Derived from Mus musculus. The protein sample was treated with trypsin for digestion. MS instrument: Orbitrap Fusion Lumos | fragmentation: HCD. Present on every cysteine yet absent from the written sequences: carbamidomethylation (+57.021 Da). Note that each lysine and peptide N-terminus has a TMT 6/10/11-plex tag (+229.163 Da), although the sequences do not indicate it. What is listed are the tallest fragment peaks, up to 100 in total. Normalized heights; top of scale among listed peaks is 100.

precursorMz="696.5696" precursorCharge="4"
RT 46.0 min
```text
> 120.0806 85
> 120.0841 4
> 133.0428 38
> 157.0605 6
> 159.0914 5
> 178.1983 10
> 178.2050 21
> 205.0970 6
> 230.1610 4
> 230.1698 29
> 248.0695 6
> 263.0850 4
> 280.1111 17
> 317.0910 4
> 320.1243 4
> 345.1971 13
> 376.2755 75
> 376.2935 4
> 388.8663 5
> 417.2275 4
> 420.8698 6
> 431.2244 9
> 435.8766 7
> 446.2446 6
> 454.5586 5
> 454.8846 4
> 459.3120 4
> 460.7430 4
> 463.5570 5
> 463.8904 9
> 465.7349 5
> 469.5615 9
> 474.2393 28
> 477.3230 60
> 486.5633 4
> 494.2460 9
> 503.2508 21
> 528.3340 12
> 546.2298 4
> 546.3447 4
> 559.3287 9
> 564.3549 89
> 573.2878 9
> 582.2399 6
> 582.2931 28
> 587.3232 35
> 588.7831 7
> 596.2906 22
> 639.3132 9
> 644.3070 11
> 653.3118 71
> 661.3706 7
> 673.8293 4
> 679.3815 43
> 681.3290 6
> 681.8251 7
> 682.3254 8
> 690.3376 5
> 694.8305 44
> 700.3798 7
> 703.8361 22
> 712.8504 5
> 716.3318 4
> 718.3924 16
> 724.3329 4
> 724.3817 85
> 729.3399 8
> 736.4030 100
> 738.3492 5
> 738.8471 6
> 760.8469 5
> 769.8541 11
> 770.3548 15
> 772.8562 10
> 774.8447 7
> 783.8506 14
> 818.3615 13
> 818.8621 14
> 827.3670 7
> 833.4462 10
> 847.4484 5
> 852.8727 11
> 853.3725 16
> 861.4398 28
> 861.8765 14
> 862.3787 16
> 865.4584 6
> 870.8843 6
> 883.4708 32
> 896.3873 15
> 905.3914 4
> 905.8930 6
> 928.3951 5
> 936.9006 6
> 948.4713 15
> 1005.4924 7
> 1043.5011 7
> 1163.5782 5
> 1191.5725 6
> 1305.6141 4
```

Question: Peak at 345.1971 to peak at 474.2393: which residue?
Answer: The gap is 129.0422, which matches glutamate (E), residue mass 129.0426.

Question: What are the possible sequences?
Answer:
- DELHHSGWNTCSSCFGDSTK, 0.99

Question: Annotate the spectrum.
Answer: imm(F) = 120.0806, imm(C(cam)) = 133.0428, imm(W) = 159.0914, int. FG = 205.0970, y2-H2O^2 = 230.1610, intact tag = 230.1698, int. CS = 248.0695, int. FGD = 320.1243, b1 = 345.1971, y1 = 376.2755, b5^2 = 431.2244, b9^3 = 435.8766, a2 = 446.2446, y2-H2O = 459.3120, b6-H2O^2 = 465.7349, b10^3 = 469.5615, b2 = 474.2393, y2 = 477.3230, b7-H2O^2 = 494.2460, b7^2 = 503.2508, y3-H2O = 546.3447, a3 = 559.3287, y3 = 564.3549, b3 = 587.3232, b8^2 = 596.2906, b9-H2O^2 = 644.3070, b9^2 = 653.3118, y4-H2O = 661.3706, y4 = 679.3815, b10-H2O^2 = 694.8305, b10^2 = 703.8361, y5-H2O = 718.3924, b4 = 724.3817, y5 = 736.4030, b11-H2O^2 = 774.8447, b11^2 = 783.8506, b12-H2O^2 = 818.3615, b12-H2O^2 13C = 818.8621, b12^2 = 827.3670, a5 = 833.4462, b5 = 861.4398, b13-H2O^2 = 861.8765, b13-H2O^2 13C = 862.3787, y6-H2O = 865.4584, b13^2 = 870.8843, y6 = 883.4708, b6 = 948.4713, b7 = 1005.4924, y7 = 1043.5011, a8 = 1163.5782, b8 = 1191.5725, b9 = 1305.6141

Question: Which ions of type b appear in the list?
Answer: b1, b2, b3, b4, b5, b6, b7, b8, b9, b10, b11, b12 and b13.

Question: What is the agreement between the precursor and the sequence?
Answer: Expected m/z 696.5693; deviation +0.4 ppm.